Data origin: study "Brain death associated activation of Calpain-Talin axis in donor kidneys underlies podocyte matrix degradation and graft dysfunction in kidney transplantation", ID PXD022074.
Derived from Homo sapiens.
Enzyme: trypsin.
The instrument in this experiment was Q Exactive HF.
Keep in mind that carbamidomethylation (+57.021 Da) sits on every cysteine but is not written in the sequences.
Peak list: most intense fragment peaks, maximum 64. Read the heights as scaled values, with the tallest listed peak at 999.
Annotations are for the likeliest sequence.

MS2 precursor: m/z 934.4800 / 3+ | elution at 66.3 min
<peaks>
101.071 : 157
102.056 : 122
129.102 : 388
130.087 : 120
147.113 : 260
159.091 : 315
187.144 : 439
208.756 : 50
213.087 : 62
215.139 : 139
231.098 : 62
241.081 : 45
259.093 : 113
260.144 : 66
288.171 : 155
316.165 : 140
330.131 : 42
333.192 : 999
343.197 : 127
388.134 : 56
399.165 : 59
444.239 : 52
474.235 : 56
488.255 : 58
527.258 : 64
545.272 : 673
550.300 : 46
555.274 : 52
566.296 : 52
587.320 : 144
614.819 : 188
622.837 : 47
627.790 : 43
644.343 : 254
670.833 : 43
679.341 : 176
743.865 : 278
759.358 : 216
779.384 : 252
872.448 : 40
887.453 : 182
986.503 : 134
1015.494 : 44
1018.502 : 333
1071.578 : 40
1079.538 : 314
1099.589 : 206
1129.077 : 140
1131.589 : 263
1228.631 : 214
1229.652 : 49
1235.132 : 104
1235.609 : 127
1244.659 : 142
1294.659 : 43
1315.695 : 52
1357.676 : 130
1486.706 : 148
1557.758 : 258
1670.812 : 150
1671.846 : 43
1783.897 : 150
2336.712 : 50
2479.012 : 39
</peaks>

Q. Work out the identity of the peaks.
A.
y1: 147.113
y2: 333.192
y4: 545.272
y5: 644.343
y6: 759.358
y7: 887.453
y7(2+): 444.239
y8: 1018.502
y9: 1131.589
y9(2+): 566.296
y10: 1244.659
y10(2+): 622.837
y11: 1315.695
b2: 215.139
b3: 343.197
b4: 474.235
b5: 587.320
b8: 986.503
b9: 1099.589
b9(2+): 550.300
b10: 1228.631
b10(2+): 614.819
b11: 1357.676
b11(2+): 679.341
b12: 1486.706
b12(2+): 743.865
b13: 1557.758
b13(2+): 779.384
b14: 1670.812
b15: 1783.897
b18(2+): 1079.538
b19(2+): 1129.077
b21(2+): 1235.132
y1-18: 129.102
y1-17: 130.087
y2-17: 316.165
y4-18: 527.258
b11-17(2+): 670.833
a2: 187.144
int(PD): 213.087
int(EE-28): 231.098
int(EE-18): 241.081
int(EE): 259.093
int(MK): 260.144
int(EEA): 330.131
int(EEE): 388.134
int(PDW): 399.165
int(IMKD): 488.255
imm. Q: 101.071
imm. E: 102.056
imm. W: 159.091

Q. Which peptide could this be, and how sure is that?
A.
1. TLQMLRENLEEEAIIMKDVPDWK | firm, 99%

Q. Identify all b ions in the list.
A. b2, b3, b4, b5, b8, b9, b10, b11, b12, b13, b14, b15, b18, b19 and b21.

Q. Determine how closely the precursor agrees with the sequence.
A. m/z (calc) = 934.4786; error = +1.5 ppm.

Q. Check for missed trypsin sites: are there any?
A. It contains 2, located after R6 and K17.